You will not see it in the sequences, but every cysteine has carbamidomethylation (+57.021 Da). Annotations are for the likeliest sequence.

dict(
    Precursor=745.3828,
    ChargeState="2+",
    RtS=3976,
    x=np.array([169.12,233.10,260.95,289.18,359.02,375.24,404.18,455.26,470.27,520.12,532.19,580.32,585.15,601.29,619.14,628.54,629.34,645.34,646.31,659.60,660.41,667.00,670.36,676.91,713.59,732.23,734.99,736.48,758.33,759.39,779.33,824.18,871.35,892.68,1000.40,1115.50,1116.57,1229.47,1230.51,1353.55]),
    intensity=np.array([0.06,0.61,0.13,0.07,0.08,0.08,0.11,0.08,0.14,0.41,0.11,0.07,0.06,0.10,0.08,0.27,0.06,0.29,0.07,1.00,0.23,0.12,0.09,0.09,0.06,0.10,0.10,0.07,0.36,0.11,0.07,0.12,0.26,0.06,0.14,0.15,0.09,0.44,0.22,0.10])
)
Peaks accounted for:
233.10 a2
260.95 b2
289.18 y3
375.24 b3
404.18 y4
532.19 y5
601.29 b5-H2O
619.14 b5
645.34 y6
646.31 y6 iso1
732.23 b6
736.48 parent-H2O++
758.33 y7
759.39 y7 iso1
871.35 y8
1000.40 y9
1115.50 y10
1116.57 y10 iso1
1229.47 y11
1230.51 y11 iso1
What it could be: {"M[+15.9949]INDEIILQDAAK": 0.99}
Molecular formula: C63H108N16O23S | Error: +1.1 ppm | Share of listed intensity explained: 52% | Bonds covered: 9 of 12 | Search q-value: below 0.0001

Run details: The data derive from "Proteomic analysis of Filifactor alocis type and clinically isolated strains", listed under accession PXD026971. Sampled organism(s): Filifactor alocis. The sample: material: cells; medium: fastidious anaerobe agar; time: 3 days; extract: tryptic digest (PreOmics iST). Protein digestion was performed with trypsin. The spectra come from Orbitrap Fusion, and fragmentation was by HCD. Fragment tolerance: 0.5 m/z.